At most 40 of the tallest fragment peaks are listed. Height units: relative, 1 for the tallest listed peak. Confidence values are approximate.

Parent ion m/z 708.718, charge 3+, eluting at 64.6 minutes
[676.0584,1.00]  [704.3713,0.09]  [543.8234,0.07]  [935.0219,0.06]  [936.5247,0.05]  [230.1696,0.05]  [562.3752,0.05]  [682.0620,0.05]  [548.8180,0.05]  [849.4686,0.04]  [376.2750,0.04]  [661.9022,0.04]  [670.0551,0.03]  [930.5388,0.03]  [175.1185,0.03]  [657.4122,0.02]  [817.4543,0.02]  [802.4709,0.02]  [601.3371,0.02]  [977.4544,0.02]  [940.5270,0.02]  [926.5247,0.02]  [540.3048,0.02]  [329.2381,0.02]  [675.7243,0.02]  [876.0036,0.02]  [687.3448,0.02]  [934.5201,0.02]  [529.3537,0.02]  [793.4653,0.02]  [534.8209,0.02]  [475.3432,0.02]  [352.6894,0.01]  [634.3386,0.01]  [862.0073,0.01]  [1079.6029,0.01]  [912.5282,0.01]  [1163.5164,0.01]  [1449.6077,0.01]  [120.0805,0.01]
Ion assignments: 175.12: y1 +R | 704.37: y6 | 352.69: y6++ | 817.45: y7 +I | 930.54: y8 +I | 543.82: y9++ +R | 601.34: y10++ +D | 329.24: b1 +[TMT6plex]-V | 529.35: b3 +SI | 657.41: b4 +Q | 687.34: y6-NH3 | 912.53: y8-H2O | 534.82: y9-H2O++ | 849.47: y15-H3PO4++ | 940.53: b7-H3PO4 | 548.82: b8-H3PO4++ | 661.90: b10-H3PO4++ | 802.47: b13-H3PO4++ | 876.00: b14-H3PO4++ | 926.52: b15-H3PO4++ | 676.06: parent-H3PO4+++ | 120.08: immonium F | 230.17: cleaved tag
Putative peptide: [TMT6plex]-VSIQVS[Phospho]DRIIPPSFTR 0.99
PTMs: a TMT 6/10/11-plex tag on the N-terminus and phosphorylation on S6 | Formula: C89[13C]4H156N24[15N]O29P | Calculated monoisotopic mass: 2123.1343 Da | Protein match: Titin (Ttn, A2ASS6) | Protein positions: 8559-8574 | Protein's organism: Mus musculus | Order not shown by the fragments: S2-I3, V5-S6, P11-T15

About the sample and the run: The biological source of the sample is Mus musculus. The proteins had been digested by trypsin. Data were collected on Orbitrap Fusion Lumos.